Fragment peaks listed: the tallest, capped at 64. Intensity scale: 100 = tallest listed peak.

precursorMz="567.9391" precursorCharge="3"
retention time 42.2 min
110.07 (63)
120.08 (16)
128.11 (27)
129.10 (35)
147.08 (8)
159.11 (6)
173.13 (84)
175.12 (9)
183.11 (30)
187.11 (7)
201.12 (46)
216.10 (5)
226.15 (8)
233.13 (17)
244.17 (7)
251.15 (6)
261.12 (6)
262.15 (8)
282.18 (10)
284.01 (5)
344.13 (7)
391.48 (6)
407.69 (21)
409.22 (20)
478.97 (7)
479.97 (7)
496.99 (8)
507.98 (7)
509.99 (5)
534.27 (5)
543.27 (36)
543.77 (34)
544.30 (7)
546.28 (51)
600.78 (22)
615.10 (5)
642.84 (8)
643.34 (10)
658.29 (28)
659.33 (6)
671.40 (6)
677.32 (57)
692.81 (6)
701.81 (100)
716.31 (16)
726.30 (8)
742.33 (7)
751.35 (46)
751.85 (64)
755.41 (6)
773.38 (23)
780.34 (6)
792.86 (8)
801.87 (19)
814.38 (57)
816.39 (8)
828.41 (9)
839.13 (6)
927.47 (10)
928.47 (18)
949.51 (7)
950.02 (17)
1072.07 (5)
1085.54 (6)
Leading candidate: VTVSDDGTLHMHFSR
Reliability: 0.99
Other candidates: -
Modifications: none
Formula: C72H112N22O24S
Error: +0.8 ppm
Explained intensity: 70%
Bonds covered: 13 of 14
From protein: RNA-binding protein NOB1 (NOB1, Q9ULX3)
Protein's organism: Homo sapiens
Order not shown by the fragments: G7-T8
Identified fragments:
110.07 → immonium H
120.08 → immonium F
159.11 → internal VS-28
173.13 → a2
175.12 → y1
183.11 → b2-18
187.11 → internal VS
201.12 → b2
251.15 → internal LH
262.15 → y2
282.18 → b3-18
407.69 → y6^2+
409.22 → y3
534.27 → y9-18^2+
543.27 → y9^2+
546.28 → y4
600.78 → y10^2+
658.29 → y11^2+
677.32 → y5
692.81 → y12-18^2+
701.81 → y12^2+
742.33 → y13-18^2+
751.35 → y13^2+
751.85 → y13^2+ M+1
792.86 → y14-18^2+
801.87 → y14^2+
814.38 → y6
927.47 → y7
1085.54 → y9

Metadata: Species sampled: Homo sapiens. The technique used to fragment the peptides was HCD.